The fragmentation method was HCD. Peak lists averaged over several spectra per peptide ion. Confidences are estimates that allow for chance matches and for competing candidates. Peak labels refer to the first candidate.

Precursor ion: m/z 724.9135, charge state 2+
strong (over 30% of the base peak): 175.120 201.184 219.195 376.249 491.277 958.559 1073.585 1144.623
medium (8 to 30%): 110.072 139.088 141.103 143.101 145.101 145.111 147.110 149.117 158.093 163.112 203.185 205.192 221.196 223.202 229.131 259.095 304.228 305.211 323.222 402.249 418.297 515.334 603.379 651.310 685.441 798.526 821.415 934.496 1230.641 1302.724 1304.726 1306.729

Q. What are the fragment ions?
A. 175.12 -> y1, 402.25 -> y4, 515.33 -> y5, 685.44 -> y7, 798.53 -> y8, 958.56 -> y9, 1073.59 -> y10, 376.25 -> b1, 491.28 -> b2, 651.31 -> b3, 821.42 -> b5, 934.50 -> b6, 158.09 -> y1-17, 229.13 -> y2-17, 305.21 -> intact tag

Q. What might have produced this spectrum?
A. [iTRAQ8plex]-ADC[Carbamidomethyl]LGIIGVAR [99%]

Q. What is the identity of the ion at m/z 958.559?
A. Assignment for m/z 958.559: y9, i.e. the last 9 residues (CLGIIGVAR), charge 1+.

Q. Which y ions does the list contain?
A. y1, y4, y5, y7, y8, y9 and y10.

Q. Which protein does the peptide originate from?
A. Phenylalanine--tRNA ligase beta subunit (pheT, P07395), residues 167 to 177.

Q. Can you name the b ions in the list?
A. b1, b2, b3, b5 and b6.